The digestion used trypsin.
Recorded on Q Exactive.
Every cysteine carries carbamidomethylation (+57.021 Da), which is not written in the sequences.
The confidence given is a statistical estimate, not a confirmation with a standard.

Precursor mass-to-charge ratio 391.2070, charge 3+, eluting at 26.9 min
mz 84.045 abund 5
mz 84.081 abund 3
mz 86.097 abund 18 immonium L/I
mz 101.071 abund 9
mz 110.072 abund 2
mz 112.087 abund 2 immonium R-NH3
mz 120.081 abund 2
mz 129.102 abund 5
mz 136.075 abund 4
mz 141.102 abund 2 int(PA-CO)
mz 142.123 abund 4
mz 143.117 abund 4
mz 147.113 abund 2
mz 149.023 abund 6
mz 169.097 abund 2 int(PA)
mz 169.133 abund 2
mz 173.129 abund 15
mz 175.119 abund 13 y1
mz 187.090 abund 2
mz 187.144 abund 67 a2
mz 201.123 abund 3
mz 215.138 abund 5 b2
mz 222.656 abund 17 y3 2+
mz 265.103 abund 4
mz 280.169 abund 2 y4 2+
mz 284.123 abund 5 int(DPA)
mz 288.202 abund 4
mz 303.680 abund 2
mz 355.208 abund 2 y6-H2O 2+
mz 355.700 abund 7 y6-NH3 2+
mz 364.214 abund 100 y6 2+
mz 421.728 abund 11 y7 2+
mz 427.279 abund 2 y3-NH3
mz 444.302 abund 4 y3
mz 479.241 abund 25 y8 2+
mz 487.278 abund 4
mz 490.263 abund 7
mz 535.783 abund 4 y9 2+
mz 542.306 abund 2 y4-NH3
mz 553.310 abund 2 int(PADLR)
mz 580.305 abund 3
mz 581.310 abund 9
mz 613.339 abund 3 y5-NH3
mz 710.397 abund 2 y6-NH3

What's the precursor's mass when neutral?
The value is 1170.599 Da, the product of (m/z − 1.00728) and 3.

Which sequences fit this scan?
#1 TIDDPADLRR (0.99)

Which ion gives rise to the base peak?
m/z 364.214, ion y6 2+, the last 6 residues (PADLRR), charge 2+.

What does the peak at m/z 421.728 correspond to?
That's y7 2+ at m/z 421.728, in other words the last 7 residues (DPADLRR), charge 2+.

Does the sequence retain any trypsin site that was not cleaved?
1, located after R9.